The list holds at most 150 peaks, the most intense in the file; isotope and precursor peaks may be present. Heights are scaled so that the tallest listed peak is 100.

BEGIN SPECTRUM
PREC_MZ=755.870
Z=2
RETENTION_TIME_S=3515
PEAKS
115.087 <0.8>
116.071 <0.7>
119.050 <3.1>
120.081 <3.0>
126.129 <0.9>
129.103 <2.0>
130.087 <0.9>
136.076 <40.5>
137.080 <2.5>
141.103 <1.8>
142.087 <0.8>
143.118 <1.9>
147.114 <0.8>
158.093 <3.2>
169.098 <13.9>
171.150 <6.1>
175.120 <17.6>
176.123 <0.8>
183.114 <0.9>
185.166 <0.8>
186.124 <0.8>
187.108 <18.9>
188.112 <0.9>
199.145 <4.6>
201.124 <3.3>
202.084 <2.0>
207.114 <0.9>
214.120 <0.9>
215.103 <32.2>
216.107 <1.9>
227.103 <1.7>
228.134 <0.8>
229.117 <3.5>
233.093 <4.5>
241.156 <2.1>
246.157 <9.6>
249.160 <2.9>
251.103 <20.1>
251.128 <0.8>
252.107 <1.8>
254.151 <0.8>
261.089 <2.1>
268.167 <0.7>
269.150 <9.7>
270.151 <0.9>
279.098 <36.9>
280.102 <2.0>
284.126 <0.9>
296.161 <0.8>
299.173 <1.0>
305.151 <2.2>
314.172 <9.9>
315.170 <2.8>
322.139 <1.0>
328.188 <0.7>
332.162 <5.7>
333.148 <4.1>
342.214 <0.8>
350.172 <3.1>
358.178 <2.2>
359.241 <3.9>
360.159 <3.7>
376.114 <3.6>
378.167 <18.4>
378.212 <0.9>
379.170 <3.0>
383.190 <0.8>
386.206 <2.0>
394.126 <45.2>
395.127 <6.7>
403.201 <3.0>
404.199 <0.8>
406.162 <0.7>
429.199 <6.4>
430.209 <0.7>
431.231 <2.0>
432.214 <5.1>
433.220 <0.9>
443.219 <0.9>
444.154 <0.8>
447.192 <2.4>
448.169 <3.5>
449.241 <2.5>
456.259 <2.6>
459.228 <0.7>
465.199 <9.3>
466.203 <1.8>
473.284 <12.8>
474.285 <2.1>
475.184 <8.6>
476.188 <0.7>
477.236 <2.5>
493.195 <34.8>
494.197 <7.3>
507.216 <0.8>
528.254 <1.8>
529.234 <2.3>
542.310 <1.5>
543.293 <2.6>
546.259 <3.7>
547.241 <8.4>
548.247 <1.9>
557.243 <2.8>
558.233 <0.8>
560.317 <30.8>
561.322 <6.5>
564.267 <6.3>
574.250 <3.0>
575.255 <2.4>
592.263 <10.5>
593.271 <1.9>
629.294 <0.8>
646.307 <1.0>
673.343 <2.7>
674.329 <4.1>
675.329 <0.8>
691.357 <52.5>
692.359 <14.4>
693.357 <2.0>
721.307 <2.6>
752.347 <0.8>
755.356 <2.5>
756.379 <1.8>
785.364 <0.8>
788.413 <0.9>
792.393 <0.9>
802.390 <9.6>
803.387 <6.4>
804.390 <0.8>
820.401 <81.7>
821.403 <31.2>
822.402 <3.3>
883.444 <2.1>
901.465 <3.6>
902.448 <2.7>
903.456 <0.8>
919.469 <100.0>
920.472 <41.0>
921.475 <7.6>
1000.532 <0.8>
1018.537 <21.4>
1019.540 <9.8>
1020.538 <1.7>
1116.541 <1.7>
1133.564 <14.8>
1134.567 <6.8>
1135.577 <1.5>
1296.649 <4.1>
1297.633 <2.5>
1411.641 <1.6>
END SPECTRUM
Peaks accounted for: y(1) (175.120) | y(2) (246.157) | y(3) (359.241) | y(4) (473.284) | y(5) (560.317) | y(6) (691.357) | y(7) (820.401) | y(8) (919.469) | y(9) (1018.537) | y(10) (1133.564) | b(2) (215.103) | b(3) (378.167) | b(4) (493.195) | b(5) (592.263) | y(1)-NH3 (158.093) | y(3)-NH3 (342.214) | y(4)-NH3 (456.259) | y(5)-H2O (542.310) | y(5)-NH3 (543.293) | y(6)-H2O (673.343) | y(6)-NH3 (674.329) | y(7)-H2O (802.390) | y(8)-H2O (901.465) | y(8)-NH3 (902.448) | y(9)-H2O (1000.532) | y(10)-NH3 (1116.541) | b(3)-H2O (360.159) | b(4)-H2O (475.184) | b(5)-H2O (574.250) | a(2) (187.108) | a(3) (350.172) | a(4) (465.199) | a(5) (564.267) | internal VV-CO (171.150) | internal VV (199.145) | internal SN (202.084) | internal NL (228.134) | internal DY-CO (251.103) | internal EM (261.089) | internal DY (279.098) | internal NLA (299.173) | internal DVV (314.172) | internal VVE (328.188) | internal SNLA (386.206) | internal DYD (394.126) | internal VEMS (447.192) | internal VVEM (459.228) | internal YDVV (477.236) | immonium Y (136.076) | immonium Y isotope (137.080) | y(1) isotope (176.123) | a(2) isotope (188.112) | b(2) isotope (216.107) | internal DY-CO isotope (252.107) | internal DY isotope (280.102) | b(3) isotope (379.170) | internal DYD isotope (395.127) | a(4) isotope (466.203) | y(4) isotope (474.285) | b(4)-H2O isotope (476.188) | b(4) isotope (494.197) | y(5) isotope (561.322) | b(5) isotope (593.271) | y(6)-NH3 isotope (675.329) | y(6) isotope (692.359) | y(6) 2nd isotope (693.357) | y(7)-H2O isotope (803.387) | y(7)-H2O 2nd isotope (804.390) | y(7) isotope (821.403) | y(7) 2nd isotope (822.402) | y(8)-NH3 isotope (903.456) | y(8) isotope (920.472) | y(8) 2nd isotope (921.475) | y(9) isotope (1019.540) | y(9) 2nd isotope (1020.538) | y(10) isotope (1134.567) | y(10) 2nd isotope (1135.577)
Call: VDYDVVEMSNLAR (prob. 90%)
Formula: C64H103N17O23S | Cleavages seen: 11 of 12 | From protein: Adenylyltransferase and sulfurtransferase MOCS3 (MOCS3, O95396) | Taxon: Homo sapiens

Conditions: This sample is of Homo sapiens origin. The peptide ions were fragmented by HCD.